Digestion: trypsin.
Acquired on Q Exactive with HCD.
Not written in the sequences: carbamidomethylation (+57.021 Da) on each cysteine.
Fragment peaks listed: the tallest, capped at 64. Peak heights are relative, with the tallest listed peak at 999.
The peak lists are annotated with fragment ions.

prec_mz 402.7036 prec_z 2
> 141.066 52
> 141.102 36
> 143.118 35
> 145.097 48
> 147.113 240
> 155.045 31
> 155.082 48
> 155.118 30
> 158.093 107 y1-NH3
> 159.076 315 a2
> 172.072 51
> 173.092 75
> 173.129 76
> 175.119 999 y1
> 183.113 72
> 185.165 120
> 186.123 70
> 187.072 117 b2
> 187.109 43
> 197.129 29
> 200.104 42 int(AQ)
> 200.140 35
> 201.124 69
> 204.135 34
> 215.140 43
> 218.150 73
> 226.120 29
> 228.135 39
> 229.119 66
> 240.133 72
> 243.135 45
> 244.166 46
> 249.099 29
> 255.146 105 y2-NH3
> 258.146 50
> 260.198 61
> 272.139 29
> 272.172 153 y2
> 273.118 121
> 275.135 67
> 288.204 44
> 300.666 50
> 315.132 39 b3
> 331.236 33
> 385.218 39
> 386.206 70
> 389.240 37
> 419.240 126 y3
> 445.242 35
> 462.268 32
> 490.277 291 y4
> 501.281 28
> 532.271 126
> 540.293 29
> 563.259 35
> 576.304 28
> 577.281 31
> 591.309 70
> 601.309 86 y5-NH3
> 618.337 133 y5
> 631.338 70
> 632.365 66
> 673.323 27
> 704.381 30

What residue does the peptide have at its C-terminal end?
That is arginine (R).

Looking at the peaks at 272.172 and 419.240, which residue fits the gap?
Gap of 147.068 observed, consistent with residue mass 147.068 for phenylalanine (F).

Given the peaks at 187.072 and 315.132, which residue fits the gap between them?
Peak-to-peak difference 128.060; matches glutamine (Q), residue mass 128.059.

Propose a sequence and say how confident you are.
DAQAFPR
Estimated probability: 98%

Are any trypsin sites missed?
None were missed.